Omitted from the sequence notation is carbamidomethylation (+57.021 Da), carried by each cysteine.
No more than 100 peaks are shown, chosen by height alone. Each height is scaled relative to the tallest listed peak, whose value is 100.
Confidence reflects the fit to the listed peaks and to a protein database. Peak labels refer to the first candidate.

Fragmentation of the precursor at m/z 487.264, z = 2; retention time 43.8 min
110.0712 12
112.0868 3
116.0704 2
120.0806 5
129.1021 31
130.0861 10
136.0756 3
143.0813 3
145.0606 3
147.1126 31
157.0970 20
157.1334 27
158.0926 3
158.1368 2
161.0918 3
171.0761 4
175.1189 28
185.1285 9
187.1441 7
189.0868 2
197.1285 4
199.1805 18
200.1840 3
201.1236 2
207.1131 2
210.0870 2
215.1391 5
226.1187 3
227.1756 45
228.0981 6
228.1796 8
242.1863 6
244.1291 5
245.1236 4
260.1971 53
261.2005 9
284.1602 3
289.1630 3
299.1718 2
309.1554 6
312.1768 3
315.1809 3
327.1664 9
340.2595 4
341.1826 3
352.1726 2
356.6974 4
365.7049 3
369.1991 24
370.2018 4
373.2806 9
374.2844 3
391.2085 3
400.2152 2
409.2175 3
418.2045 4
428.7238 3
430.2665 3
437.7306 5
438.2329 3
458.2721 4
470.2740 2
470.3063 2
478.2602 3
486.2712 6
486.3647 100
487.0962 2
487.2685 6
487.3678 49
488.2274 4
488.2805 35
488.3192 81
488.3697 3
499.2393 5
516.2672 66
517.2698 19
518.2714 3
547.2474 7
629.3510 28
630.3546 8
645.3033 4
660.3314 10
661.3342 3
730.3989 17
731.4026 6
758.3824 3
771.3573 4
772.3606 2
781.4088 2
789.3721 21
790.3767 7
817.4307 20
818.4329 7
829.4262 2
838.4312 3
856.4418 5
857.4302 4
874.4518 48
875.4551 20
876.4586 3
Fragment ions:
- imm H, 110.0712
- imm R-NH3, 112.0868
- imm F, 120.0806
- a2, 129.1021
- internal-GS, 145.0606
- b2, 157.0970
- y1-NH3, 158.0926
- internal-ST-CO, 161.0918
- internal-ST-H2O, 171.0761
- y1, 175.1189
- internal-TI-CO, 187.1441
- internal-ST, 189.0868
- internal-TI-H2O, 197.1285
- internal-TI, 215.1391
- b3-H2O, 226.1187
- b3, 244.1291
- y2, 312.1768
- y5²⁺, 315.1809
- b4-H2O, 327.1664
- y3-NH3, 352.1726
- y6-H2O²⁺, 356.6974
- y6²⁺, 365.7049
- y3, 369.1991
- y3 13C, 370.2018
- y7²⁺, 409.2175
- y8-H2O²⁺, 428.7238
- y8²⁺, 437.7306
- y8²⁺ 13C, 438.2329
- precursor-H2O²⁺, 478.2602
- y4-NH3, 499.2393
- y4, 516.2672
- y4 13C, 517.2698
- y4 13C2, 518.2714
- y5, 629.3510
- y5 13C, 630.3546
- y6, 730.3989
- y6 13C, 731.4026
- y7, 817.4307
- y7 13C, 818.4329
- y8-H2O, 856.4418
- y8-NH3, 857.4302
- y8, 874.4518
- y8 13C, 875.4551
- y8 13C2, 876.4586
Putative peptide: VGSTIFGHR
Est. probability: 0.99
Other contenders: n/a
Modifications: none
Chemical formula: C43H68N14O12
Calculated mass: 972.5141 Da
Share of listed intensity explained: 42%
Bond coverage: 8 of 8
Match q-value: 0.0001

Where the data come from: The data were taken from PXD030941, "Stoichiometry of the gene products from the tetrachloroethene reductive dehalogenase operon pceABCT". The biological material was derived from Dehalobacter restrictus. The sample was digested using trypsin. The mass spectrometer used was Orbitrap Exploris 480, with HCD as the fragmentation method.